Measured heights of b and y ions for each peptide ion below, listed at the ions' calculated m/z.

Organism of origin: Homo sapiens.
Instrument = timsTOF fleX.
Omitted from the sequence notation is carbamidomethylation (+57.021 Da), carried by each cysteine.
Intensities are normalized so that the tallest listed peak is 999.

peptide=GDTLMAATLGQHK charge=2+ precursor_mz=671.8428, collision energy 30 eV
[1196.573, 208] = b_12+
[1170.630, 198] = y_11+
[1059.514, 349] = b_11+
[956.498, 458] = y_9+
[931.455, 47] = b_10+
[874.434, 219] = b_9+
[825.458, 999] = y_8+
[761.350, 250] = b_8+
[754.421, 541] = y_7+
[683.383, 390] = y_6+
[660.302, 552] = b_7+
[589.265, 338] = b_6+
[582.336, 427] = y_5+
[518.228, 255] = b_5+
[469.252, 250] = y_4+
[387.187, 250] = b_4+
[274.103, 307] = b_3+

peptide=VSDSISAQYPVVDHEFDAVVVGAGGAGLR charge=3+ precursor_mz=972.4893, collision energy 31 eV
[1264.151, 758] = y_25++
[1246.631, 233] = b_12+
[1207.609, 542] = y_24++
[1164.093, 233] = y_23++
[1158.063, 482] = b_22++
[1129.552, 431] = b_21++
[1128.574, 568] = y_22++
[1064.545, 465] = y_21++
[1030.484, 577] = b_19++
[983.013, 844] = y_20++
[951.442, 379] = b_9+
[856.500, 474] = y_10+
[814.384, 836] = b_15++
[788.378, 439] = b_8+
[757.432, 999] = y_9+
[658.363, 568] = y_8+
[601.342, 612] = y_7+
[589.283, 655] = b_6+
[530.305, 672] = y_6+
[502.251, 422] = b_5+
[478.288, 517] = y_11++
[473.283, 715] = y_5+
[389.167, 930] = b_4+

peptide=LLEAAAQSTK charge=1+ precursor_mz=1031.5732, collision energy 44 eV
[784.420, 999] = b_8+
[697.388, 876] = b_7+
[605.325, 370] = y_6+
[569.329, 123] = b_6+
[534.288, 876] = y_5+
[498.292, 780] = b_5+

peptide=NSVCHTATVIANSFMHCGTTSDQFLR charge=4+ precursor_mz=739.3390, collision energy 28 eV
[1247.584, 58] = y_22++
[1154.562, 287] = b_11+
[1128.530, 303] = y_20++
[1093.012, 330] = y_19++
[1083.525, 250] = b_10+
[1044.956, 303] = b_19++
[1042.488, 414] = y_18++
[1024.506, 165] = y_9+
[992.954, 478] = y_17++
[970.441, 393] = b_9+
[936.412, 919] = y_16++
[900.893, 627] = y_15++
[871.373, 266] = b_8+
[866.437, 234] = y_7+
[843.872, 484] = y_14++
[817.377, 999] = b_15++
[800.356, 409] = y_13++
[770.325, 154] = b_7+
[765.389, 287] = y_6+
[726.822, 345] = y_12++
[678.357, 324] = y_5+
[678.322, 330] = b_13++
[661.301, 452] = y_11++
[634.806, 494] = b_12++
[577.785, 957] = b_11++
[563.330, 154] = y_4+
[542.266, 999] = b_10++
[485.724, 393] = b_9++
[461.181, 345] = b_4+
[436.190, 611] = b_8++
[435.271, 308] = y_3+
[383.198, 367] = y_6++

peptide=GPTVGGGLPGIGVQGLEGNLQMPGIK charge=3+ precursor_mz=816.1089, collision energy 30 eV
[1384.725, 48] = y_13+
[1256.667, 53] = y_12+
[1247.674, 106] = b_15+
[1062.594, 181] = b_13+
[906.504, 255] = b_11+
[793.420, 64] = b_10+
[786.454, 255] = y_7+
[692.866, 271] = y_13++
[673.370, 255] = y_6+
[639.346, 590] = b_8+
[545.312, 330] = y_5+
[526.262, 351] = b_7+
[414.271, 999] = y_4+

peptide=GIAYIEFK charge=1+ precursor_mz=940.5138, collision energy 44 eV
[883.492, 64] = y_7+
[794.408, 418] = b_7+
[770.408, 347] = y_6+
[699.371, 312] = y_5+
[647.340, 588] = b_6+
[536.308, 347] = y_4+
[518.297, 418] = b_5+
[423.224, 999] = y_3+
[405.213, 276] = b_4+

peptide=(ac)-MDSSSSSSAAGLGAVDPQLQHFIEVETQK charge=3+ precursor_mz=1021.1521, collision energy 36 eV
[1300.154, 433] = y_25++
[1256.638, 443] = y_24++
[1126.089, 608] = y_21++
[1090.571, 484] = y_20++
[1055.052, 371] = y_19++
[1026.542, 608] = y_18++
[1010.373, 412] = b_11+
[970.000, 752] = y_17++
[953.352, 556] = b_10+
[941.489, 999] = y_16++
[846.457, 422] = y_7+
[811.277, 598] = b_8+
[733.373, 587] = y_6+
[637.213, 494] = b_6+
[550.181, 628] = b_5+
[505.262, 721] = y_4+
[463.149, 360] = b_4+
[376.117, 679] = b_3+

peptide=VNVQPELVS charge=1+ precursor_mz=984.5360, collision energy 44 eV
[879.493, 785] = b_8+
[780.425, 362] = b_7+
[771.425, 349] = y_7+
[672.356, 511] = y_6+
[667.341, 167] = b_6+
[544.298, 999] = y_5+
[538.298, 446] = b_5+
[441.246, 186] = b_4+
[313.187, 228] = b_3+

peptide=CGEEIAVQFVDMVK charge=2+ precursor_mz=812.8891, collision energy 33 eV
[1478.665, 168] = b_13+
[1278.676, 496] = y_11+
[1149.634, 368] = y_10+
[1133.530, 368] = b_10+
[1036.550, 999] = y_9+
[1034.461, 400] = b_9+
[965.512, 400] = y_8+
[887.393, 368] = b_8+
[866.444, 464] = y_7+
[759.334, 551] = b_7+
[738.385, 751] = y_6+
[660.266, 855] = b_6+
[591.317, 631] = y_5+
[589.229, 847] = b_5+
[492.249, 783] = y_4+
[476.145, 703] = b_4+
[377.222, 431] = y_3+
[347.102, 336] = b_3+

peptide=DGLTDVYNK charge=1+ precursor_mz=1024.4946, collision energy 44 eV
[909.468, 274] = y_8+
[878.389, 325] = b_8+
[764.346, 240] = b_7+
[523.287, 457] = y_4+
[424.219, 531] = y_3+
[387.187, 999] = b_4+

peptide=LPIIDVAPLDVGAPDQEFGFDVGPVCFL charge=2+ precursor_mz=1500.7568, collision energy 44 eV
[1614.874, 318] = b_16+
[1274.735, 83] = b_13+
[1146.677, 235] = b_11+
[1110.529, 220] = y_10+
[1047.609, 401] = b_10+
[932.582, 272] = b_9+
[906.439, 636] = y_8+
[791.412, 189] = y_7+
[722.445, 401] = b_7+
[692.344, 356] = y_6+
[651.408, 310] = b_6+
[635.322, 182] = y_5+
[439.201, 946] = y_3+
[437.312, 999] = b_4+

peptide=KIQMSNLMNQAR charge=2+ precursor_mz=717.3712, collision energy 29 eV
[1192.556, 514] = y_10+
[1064.498, 157] = y_9+
[933.457, 528] = y_8+
[846.425, 999] = y_7+
[619.298, 970] = y_5+
[370.245, 471] = b_3+

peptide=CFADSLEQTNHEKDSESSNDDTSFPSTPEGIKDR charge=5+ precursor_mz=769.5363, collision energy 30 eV
[1434.722, 82] = y_13+
[1373.046, 200] = b_24++
[1255.996, 554] = b_22++
[1002.521, 82] = y_9+
[915.489, 527] = y_8+
[889.913, 872] = y_16++
[814.442, 527] = y_7+
[775.378, 954] = y_14++
[717.865, 672] = y_13++
[667.341, 381] = y_12++
[623.825, 972] = y_11++
[588.346, 300] = y_5+
[550.291, 690] = y_10++
[494.170, 999] = b_4+
[407.725, 781] = y_7++
[308.106, 627] = b_2+